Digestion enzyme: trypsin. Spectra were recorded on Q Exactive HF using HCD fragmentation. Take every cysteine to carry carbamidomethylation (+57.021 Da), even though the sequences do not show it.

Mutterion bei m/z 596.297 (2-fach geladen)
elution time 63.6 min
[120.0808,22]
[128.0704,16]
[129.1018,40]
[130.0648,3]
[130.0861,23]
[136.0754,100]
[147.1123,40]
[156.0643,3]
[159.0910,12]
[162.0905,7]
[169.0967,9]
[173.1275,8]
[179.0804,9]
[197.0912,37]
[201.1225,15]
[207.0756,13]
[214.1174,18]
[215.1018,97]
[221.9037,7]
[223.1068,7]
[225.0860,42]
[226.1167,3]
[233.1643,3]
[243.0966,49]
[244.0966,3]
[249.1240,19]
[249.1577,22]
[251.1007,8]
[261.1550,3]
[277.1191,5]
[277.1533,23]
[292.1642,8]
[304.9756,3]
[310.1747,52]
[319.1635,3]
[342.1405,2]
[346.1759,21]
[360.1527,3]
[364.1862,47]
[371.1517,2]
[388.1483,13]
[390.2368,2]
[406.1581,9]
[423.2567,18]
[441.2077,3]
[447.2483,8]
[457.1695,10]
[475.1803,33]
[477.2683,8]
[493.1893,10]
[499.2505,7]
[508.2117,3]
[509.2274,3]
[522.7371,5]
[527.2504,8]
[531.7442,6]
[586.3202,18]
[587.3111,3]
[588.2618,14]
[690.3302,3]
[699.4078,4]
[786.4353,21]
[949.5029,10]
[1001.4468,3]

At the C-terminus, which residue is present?
Residue: lysine (K).

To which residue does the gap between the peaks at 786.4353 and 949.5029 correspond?
Subtraction gives 163.0676, which matches the residue mass of tyrosine (Y) (163.0633).

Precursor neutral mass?
1190.579 Da, found by subtracting 1.00728 from the m/z and multiplying the difference by 2.

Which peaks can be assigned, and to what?
147.11 is y1 | 310.17 is y2 | 423.26 is y3 | 586.32 is y4 | 699.41 is y5 | 786.44 is y6 | 949.50 is y7 | 156.06 is b1 | 243.10 is b2 | 406.16 is b3 | 493.19 is b4 | 129.10 is y1-H2O | 130.09 is y1-NH3 | 292.16 is y2-H2O | 225.09 is b2-H2O | 388.15 is b3-H2O | 475.18 is b4-H2O | 588.26 is b5-H2O | 128.07 is a1 | 215.10 is a2 | 173.13 is int. SI-CO | 201.12 is int. SI | 223.11 is int. SY-CO | 249.16 is int. IY-CO | 251.10 is int. SY | 277.15 is int. IY | 346.18 is int. YSI-H2O | 364.19 is int. YSI | 390.24 is int. IYI | 477.27 is int. SIYI | 527.25 is int. YSIY | 136.08 is imm(Y)

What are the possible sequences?
(+26.02)-ESYSIYIYK (confidence 90%)

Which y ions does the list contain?
y1, y2, y3, y4, y5, y6 and y7.

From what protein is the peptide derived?
Histone H2B type 1-A (H2bc1, P70696), residues 37 to 45.